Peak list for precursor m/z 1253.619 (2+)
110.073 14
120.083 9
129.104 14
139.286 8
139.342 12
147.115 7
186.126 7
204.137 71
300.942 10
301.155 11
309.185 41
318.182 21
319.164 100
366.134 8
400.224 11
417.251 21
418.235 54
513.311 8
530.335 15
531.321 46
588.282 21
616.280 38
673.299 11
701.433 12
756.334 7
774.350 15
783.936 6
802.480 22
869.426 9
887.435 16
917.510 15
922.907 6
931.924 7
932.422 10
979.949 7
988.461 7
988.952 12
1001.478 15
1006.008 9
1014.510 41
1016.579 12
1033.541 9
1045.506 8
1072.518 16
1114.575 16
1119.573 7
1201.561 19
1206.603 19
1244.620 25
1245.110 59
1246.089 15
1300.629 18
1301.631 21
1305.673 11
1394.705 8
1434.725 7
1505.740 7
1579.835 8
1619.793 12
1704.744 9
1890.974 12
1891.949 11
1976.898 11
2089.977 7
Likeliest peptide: YDSIHGTLNAEVSSDDTGIIVN(+0.98)GK [more likely than not]
Marked peaks: {"319.16": "y3", "204.14": "y2", "1245.11": "precursor-NH3++", "418.24": "y4", "531.32": "y5", "1014.51": "y20++", "616.28": "b5", "1244.62": "precursor-H2O++", "802.48": "y8", "588.28": "a5", "1301.63": "b12 isotope", "1206.60": "y12", "1201.56": "b11", "1300.63": "b12", "887.44": "b8", "1114.58": "y22++", "1072.52": "b10", "774.35": "b7", "1001.48": "b9", "917.51": "y9", "110.07": "immonium H", "129.10": "y1-H2O", "1619.79": "y16", "1890.97": "y19", "701.43": "y7", "400.22": "y4-H2O", "301.16": "y3-H2O", "1305.67": "y13", "673.30": "b6", "932.42": "b18++ isotope", "1704.74": "b16", "869.43": "b8-H2O", "1006.01": "y20-NH3++", "366.13": "b3", "1434.73": "y14", "147.12": "y1", "1119.57": "y11", "931.92": "b18++", "186.13": "y2-H2O", "756.33": "b7-H2O", "988.46": "b19++", "979.95": "b19-NH3++", "1505.74": "y15", "922.91": "b18-H2O++"}

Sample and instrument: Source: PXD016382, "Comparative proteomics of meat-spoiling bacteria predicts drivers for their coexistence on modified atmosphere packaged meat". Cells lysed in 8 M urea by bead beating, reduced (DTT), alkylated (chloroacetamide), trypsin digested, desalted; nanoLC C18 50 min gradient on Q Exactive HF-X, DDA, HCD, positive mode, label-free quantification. Recorded for this sample: material: bacterial cells; medium: meat simulation medium; time: exponential growth phase. Digestion enzyme: trypsin. Instrument: Q Exactive HF-X, HCD.